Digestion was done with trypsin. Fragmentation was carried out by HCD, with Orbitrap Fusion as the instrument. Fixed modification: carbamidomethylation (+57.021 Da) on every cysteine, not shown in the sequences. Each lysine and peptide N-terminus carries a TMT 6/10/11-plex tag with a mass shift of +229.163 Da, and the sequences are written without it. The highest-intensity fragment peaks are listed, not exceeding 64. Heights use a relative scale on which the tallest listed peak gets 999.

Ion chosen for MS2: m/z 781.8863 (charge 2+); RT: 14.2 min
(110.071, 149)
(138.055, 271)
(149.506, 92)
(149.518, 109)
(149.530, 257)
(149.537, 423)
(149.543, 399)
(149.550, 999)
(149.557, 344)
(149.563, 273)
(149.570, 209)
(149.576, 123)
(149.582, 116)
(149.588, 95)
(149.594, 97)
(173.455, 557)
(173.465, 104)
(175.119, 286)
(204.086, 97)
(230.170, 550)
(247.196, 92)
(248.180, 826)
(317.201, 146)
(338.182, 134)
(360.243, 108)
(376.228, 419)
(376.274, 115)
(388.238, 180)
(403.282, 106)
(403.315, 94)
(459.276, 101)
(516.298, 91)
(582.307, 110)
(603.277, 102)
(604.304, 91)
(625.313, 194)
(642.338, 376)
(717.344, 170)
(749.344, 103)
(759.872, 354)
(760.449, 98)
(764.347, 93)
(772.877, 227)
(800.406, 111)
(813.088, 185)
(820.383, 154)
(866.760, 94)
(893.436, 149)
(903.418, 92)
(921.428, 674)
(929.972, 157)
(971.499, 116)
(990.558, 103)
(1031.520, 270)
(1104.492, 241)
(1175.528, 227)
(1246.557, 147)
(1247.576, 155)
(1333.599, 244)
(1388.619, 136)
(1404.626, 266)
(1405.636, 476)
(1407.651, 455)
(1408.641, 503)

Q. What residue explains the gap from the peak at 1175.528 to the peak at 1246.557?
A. Gap: 71.029 | Match: alanine (A) | Residue mass: 71.037

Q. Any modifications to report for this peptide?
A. No, none to report.

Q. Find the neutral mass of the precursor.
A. 1561.758 Da. Working: subtract the proton mass 1.00728 from the m/z, then multiply by 2.

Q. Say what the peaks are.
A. 175.12 = y1; 642.34 = y5; 800.41 = y7; 1104.49 = y10; 1175.53 = y11; 1246.56 = y12; 317.20 = b1; 388.24 = b2; 459.28 = b3; 516.30 = b4; 820.38 = b7; 921.43 = b8; 625.31 = y5-17; 903.42 = b8-18; 360.24 = a2; 893.44 = a8; 772.88 = precursor-18^2; 230.17 = whole tag

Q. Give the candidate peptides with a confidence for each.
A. SAAGCSGTPPICR
Confidence: 99%

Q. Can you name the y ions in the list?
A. y1, y5, y7, y10, y11 and y12.